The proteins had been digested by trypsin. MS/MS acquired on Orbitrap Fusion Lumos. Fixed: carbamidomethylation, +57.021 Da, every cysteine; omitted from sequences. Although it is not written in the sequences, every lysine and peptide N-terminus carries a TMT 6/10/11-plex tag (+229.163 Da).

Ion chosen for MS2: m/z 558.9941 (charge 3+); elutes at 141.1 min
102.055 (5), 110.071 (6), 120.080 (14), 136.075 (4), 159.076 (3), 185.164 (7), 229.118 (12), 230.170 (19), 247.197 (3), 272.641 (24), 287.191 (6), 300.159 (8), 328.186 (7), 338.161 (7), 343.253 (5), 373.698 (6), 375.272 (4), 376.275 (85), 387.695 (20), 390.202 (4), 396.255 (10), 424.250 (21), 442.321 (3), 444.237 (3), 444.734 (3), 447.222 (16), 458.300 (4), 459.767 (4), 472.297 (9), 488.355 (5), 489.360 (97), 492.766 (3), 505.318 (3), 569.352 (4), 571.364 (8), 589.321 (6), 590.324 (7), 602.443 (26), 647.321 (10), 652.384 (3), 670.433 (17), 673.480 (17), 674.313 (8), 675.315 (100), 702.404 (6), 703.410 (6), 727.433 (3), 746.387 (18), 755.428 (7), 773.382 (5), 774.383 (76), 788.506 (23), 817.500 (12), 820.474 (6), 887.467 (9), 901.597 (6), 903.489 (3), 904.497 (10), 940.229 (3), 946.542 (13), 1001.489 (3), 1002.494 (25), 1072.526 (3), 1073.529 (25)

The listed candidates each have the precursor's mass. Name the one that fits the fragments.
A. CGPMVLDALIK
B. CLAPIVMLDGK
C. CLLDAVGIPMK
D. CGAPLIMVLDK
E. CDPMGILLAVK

Final answer: A, CGPMVLDALIK. b and y ions matched to peaks: 13 for A, 2 for B, 2 for C, 3 for D and 2 for E.

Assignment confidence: 99%
What each peak is: y1 at 376.275, y2 at 489.360, y3 at 602.443, y4 at 673.480, y5 at 788.506, y6 at 901.597, b1 at 390.202, b2 at 447.222, b4 at 675.315, b5 at 774.383, b6 at 887.467, b7 at 1002.494, b8 at 1073.529, a4 at 647.321, a5 at 746.387, internal LD at 229.118, internal VLD at 328.186, cleaved tag at 230.170